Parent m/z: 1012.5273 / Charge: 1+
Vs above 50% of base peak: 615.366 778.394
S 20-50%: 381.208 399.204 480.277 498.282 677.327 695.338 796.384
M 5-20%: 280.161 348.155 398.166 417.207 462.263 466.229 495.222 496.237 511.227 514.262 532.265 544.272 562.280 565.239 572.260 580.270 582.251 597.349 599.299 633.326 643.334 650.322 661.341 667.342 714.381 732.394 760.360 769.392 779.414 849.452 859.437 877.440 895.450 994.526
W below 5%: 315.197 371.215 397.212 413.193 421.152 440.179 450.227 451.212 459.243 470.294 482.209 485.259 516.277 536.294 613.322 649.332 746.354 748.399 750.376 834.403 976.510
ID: SFYPSLTVV (prob. 99%)
Calculated monoisotopic mass: 1011.5277 Da; Protein: HMG box-containing protein 1 (HBP1, O60381); Species: Homo sapiens; Order not shown by the fragments: S1-Y3
Interpreted peaks: YPS internal 348.155, b3 398.166, b4 495.222, PSLTV internal 498.282, b5 582.251, y6-H2O 597.349, y6 615.366, a6 667.342, b6-H2O 677.327, b6 695.338, b7 796.384, b8-H2O 877.440, b8 895.450, parent-H2O 994.526

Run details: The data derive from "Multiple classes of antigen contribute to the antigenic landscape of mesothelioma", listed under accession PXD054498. The biological material was derived from Homo sapiens. Conditions of this sample: material: pleural effusion cells; clinical group: epithelioid malignant pleural mesothelioma; extract: HLA class I peptides (W6/32 immunoprecipitation). No protease digestion was performed before the peptides were measured. The instrument used was Bruker Daltonics timsTOF series.